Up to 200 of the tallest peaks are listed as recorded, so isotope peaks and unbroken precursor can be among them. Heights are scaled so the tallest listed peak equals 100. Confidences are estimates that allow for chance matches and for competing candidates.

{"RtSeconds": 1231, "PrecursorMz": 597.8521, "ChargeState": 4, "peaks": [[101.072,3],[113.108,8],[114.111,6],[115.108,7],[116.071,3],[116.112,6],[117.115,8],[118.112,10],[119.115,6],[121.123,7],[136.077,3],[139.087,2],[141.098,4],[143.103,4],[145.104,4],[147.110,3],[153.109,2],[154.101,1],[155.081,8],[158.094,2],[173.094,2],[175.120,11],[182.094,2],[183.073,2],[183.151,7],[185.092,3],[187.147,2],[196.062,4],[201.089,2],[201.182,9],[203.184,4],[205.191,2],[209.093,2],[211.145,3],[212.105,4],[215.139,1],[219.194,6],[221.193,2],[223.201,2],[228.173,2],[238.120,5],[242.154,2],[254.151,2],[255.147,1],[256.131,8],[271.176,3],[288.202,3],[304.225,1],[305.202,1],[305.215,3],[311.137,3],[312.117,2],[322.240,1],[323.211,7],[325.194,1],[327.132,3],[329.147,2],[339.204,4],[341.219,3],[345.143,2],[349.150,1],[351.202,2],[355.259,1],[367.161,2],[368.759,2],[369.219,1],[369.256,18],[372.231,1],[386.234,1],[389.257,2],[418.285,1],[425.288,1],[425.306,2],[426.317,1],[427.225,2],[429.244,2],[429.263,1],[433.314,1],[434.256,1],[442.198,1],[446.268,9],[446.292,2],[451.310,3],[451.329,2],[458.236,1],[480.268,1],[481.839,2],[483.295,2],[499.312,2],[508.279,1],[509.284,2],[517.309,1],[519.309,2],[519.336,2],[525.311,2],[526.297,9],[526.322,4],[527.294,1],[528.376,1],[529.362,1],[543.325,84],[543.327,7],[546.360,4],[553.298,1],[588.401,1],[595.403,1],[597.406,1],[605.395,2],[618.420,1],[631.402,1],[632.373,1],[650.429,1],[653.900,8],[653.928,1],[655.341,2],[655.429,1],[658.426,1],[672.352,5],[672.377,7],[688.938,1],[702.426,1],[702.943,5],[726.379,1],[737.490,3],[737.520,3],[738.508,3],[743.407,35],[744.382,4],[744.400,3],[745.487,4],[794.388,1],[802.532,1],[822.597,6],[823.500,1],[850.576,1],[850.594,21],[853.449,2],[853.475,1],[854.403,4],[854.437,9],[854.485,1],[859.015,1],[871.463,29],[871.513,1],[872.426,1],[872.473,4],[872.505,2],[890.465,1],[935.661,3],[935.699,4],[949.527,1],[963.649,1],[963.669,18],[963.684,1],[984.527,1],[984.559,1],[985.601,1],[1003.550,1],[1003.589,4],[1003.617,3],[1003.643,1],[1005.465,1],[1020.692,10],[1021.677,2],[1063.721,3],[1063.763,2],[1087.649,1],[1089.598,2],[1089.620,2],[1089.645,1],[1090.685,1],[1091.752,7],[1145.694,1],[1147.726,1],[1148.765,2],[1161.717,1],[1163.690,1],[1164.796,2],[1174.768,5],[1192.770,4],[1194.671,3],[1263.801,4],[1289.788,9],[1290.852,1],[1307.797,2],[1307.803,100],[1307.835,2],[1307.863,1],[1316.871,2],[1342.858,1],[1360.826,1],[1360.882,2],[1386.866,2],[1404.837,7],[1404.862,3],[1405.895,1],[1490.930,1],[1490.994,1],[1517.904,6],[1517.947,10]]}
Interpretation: (itraq8)-K(itraq8)LIGATDPLQAEPGTIR
Confidence: secure, 99%
Mods: an iTRAQ 8-plex tag on the N-terminus and an iTRAQ 8-plex tag on K1; Calculated mass: 2387.3998 Da; Precursor error: -8.6 ppm; Share of listed intensity explained: 63%; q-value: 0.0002; Order not shown by the fragments: none
Ion assignments:
- y1, 175.120
- y2, 288.202
- y3, 389.257
- y4, 446.268
- y5, 543.325
- y6, 672.377
- y7, 743.407
- y8, 871.463
- y9, 984.559
- b1, 737.520
- b1²⁺, 369.256
- b2, 850.594
- b3, 963.669
- b4, 1020.692
- b5, 1091.752
- b6, 1192.770
- b7, 1307.803
- b8, 1404.862
- b8²⁺, 702.943
- b9, 1517.947
- b10²⁺, 823.500
- b11²⁺, 859.015
- y1-NH3, 158.094
- y2-NH3, 271.176
- y4-NH3, 429.244
- y5-H2O, 525.311
- y5-NH3, 526.297
- y6-NH3, 655.341
- y7-NH3, 726.379
- y8-H2O, 853.449
- y8-NH3, 854.437
- y8-H2O²⁺, 427.225
- b6-H2O, 1174.768
- b7-H2O, 1289.788
- b8-H2O, 1386.866
- a2, 822.597
- a3, 935.699
- a6, 1164.796
- int(PG), 155.081
- int(PL), 211.145
- int(TI), 215.139
- int(QAE-H2O), 311.137
- int(QAE), 329.147
- int(PLQ), 339.204
- imm(Q), 101.072
- reporter, 113.108
- reporter, 114.111
- reporter, 115.108
- reporter, 116.112
- reporter, 117.115
- reporter, 118.112
- reporter, 119.115
- reporter, 121.123
- y8 isotope, 872.473

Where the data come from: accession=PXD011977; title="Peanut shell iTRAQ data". Sample: Arachis hypogaea. Recorded for this sample: run type: fraction series; material: shell; extract: high-pH reversed-phase peptide fraction; itraq channels: mixed treatment conditions. The peptides result from digestion with trypsin. The spectra were recorded on TripleTOF 5600.